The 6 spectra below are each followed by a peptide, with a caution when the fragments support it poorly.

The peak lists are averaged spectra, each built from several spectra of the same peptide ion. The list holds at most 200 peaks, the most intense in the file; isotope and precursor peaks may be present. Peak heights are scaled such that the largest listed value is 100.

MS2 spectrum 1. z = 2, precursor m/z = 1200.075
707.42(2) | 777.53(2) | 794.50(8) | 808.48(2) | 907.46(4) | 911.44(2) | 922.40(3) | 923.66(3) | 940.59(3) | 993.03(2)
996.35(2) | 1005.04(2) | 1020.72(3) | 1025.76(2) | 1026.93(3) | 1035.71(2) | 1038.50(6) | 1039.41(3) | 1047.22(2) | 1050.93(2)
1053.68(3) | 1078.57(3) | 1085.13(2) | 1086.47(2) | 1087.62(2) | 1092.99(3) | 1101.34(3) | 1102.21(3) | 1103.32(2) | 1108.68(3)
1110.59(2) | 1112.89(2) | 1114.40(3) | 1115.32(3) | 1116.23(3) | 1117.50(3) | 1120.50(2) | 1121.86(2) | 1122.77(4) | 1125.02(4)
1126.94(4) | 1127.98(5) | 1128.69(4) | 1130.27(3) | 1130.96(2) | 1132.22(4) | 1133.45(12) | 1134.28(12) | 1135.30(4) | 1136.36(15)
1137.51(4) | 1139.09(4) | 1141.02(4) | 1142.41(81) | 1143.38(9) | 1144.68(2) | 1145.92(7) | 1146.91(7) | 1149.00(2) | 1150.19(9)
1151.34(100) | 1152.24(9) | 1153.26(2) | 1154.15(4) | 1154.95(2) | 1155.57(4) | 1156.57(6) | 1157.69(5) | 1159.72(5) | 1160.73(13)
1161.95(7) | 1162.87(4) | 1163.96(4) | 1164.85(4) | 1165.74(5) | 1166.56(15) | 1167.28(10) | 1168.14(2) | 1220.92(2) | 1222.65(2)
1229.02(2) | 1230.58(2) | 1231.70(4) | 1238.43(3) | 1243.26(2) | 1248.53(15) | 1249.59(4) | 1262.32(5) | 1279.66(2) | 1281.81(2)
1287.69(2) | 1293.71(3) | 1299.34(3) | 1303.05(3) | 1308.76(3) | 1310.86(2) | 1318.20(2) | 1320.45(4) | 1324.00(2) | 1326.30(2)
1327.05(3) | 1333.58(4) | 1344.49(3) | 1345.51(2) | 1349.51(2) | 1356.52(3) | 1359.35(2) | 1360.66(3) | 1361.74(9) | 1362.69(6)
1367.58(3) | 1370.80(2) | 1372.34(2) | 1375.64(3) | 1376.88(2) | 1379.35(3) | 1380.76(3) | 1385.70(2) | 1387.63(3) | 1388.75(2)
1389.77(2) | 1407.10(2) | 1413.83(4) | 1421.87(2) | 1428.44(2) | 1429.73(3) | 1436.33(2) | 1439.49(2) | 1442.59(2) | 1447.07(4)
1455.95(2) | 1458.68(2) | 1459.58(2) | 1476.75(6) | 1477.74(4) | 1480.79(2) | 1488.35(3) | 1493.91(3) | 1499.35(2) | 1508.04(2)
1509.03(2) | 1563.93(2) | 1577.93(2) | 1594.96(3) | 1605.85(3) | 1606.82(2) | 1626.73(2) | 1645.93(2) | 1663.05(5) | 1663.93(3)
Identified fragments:
ion	m/z
y6	707.42
y8	907.46
b8-H3PO4	940.59
b8	1038.50
b8 iso1	1039.41
b9-H3PO4	1053.68
b10-H3PO4	1110.59
b9-H2O	1133.45
y10 or b9-NH3	1134.28
y20++	1136.36
prec-H3PO4++	1151.34
y12 or b11-NH3	1248.53
b12-H3PO4	1281.81
y13	1361.74
y14	1476.75
y14 iso1	1477.74
b15-H3PO4	1594.96
b14	1605.85
b14 iso1	1606.82
Likeliest peptide: KLSS[+79.9663]LQWDIGGNLLSGTC[+57.0215]QNK, 0.60 / KLS[+79.9663]SLQWDIGGNLLSGTC[+57.0215]QNK, 0.40

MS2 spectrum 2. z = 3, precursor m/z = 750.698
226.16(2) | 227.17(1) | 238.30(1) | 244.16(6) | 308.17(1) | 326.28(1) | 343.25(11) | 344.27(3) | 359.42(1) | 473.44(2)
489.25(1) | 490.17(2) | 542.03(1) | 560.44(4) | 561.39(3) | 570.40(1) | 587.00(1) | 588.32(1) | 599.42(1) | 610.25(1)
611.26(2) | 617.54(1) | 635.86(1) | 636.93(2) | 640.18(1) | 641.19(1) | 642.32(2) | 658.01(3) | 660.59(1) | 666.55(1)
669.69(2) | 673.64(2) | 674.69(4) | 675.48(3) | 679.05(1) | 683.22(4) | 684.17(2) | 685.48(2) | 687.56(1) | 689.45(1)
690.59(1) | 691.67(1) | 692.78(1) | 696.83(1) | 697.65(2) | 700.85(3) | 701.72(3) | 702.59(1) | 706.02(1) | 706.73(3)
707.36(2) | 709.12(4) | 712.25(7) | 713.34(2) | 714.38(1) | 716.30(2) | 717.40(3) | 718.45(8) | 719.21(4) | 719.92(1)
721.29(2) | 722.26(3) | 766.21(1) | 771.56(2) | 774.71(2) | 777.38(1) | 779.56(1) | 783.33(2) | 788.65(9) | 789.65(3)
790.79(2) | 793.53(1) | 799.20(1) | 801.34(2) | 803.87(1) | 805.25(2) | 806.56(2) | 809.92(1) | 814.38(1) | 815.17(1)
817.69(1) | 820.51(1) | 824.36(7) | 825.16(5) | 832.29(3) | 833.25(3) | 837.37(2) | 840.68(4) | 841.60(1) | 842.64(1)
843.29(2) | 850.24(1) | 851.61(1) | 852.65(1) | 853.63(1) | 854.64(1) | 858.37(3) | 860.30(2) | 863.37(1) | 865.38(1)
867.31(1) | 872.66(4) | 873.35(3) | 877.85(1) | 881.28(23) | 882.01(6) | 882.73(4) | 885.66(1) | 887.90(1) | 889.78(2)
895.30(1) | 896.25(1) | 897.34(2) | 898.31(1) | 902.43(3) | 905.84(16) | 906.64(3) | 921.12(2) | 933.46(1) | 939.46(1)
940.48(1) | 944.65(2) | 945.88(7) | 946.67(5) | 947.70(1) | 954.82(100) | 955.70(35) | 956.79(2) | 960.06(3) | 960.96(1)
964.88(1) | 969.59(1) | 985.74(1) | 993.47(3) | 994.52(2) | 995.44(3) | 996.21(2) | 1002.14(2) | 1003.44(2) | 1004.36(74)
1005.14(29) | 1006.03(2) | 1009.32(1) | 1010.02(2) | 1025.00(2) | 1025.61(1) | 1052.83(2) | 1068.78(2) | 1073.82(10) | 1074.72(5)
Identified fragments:
ion	m/z
b2-H2O	226.16
b2	244.16
b3	343.25
y5	560.44
prec-H3PO4+++	718.45
y13++	788.65
y15++	881.28
b8	902.43
y16-H3PO4++	905.84
y16++	954.82
y17++	1004.36
y18++	1068.78
Likeliest peptide: NEVFNALNEHLES[+79.9663]ISNIVK, 0.80 / NEVFNALNEHLESIS[+79.9663]NIVK, 0.15

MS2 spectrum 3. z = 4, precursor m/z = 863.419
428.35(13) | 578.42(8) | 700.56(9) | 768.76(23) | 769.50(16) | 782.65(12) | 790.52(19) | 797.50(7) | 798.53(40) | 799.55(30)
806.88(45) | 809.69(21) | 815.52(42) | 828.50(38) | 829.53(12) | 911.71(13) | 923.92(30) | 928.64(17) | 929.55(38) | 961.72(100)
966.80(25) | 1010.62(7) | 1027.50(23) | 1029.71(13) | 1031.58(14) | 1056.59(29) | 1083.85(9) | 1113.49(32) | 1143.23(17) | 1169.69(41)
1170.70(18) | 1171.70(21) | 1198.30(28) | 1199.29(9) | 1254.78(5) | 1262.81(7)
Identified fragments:
ion	m/z
a4	428.35
y9++	578.42
y12-H3PO4++	700.56
b14++ or y13++	806.88
b7	815.52
y7-H3PO4	828.50
y8-H3PO4	929.55
y24+++	961.72
y8-NH3	1010.62
y8	1027.50
b9	1056.59
y28+++	1113.49
b10	1169.69
y20++	1198.30
Likeliest peptide: LNDILDMIKLPESENLDNDLKTPC[+57.0215]IS[+79.9663]NQK, 0.50 / LNDILDMIKLPESENLDNDLKT[+79.9663]PC[+57.0215]ISNQK, 0.35

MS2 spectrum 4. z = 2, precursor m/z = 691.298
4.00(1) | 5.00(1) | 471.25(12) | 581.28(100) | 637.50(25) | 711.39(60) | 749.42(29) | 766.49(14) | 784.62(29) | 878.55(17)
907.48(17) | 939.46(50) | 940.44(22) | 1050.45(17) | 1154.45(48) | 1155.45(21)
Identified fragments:
ion	m/z
y4-NH3	581.28
y5	711.39
b7-H2O	766.49
b7	784.62
y7	939.46
y7 iso1	940.44
y8-NH3	1050.45
y9	1154.45
y9 iso1	1155.45
Likeliest peptide: LNSQNNIQFHS[+79.9663], 0.90
Order not fixed by the main ion series: L1-N2, S3-Q4, Q8-S11

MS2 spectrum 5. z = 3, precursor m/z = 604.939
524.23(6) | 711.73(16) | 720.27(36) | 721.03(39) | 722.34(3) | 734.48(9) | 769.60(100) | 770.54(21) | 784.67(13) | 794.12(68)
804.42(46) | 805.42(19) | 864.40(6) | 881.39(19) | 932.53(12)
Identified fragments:
ion	m/z
b12++	711.73
b13-H3PO4++	720.27
b13++	769.60
y14-H3PO4++	794.12
y7	804.42
y7 iso1	805.42
b7-NH3	864.40
b7	881.39
y8	932.53
Likeliest peptide: KNS[+79.9663]DNEIKADINDEK, 0.90
Order not fixed by the main ion series: K1-I7, A9-N12, E14-K15

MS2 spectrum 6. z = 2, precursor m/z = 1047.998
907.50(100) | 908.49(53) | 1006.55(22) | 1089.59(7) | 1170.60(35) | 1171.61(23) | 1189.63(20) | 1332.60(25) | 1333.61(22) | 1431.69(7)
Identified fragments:
ion	m/z
y8	907.50
y8 iso1	908.49
y9	1006.55
b9	1089.59
b10-H2O	1170.60
y11	1332.60
y11 iso1	1333.61
y12	1431.69
Likeliest peptide: YGTITQVYYVPATAQS[+79.9663]PR, 0.50 / YGTITQVYYVPAT[+79.9663]AQSPR, 0.05

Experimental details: The analysed material came from Plasmodium falciparum. Fragmentation was carried out by CID. The fragment scans are low resolution (about ±0.5 m/z).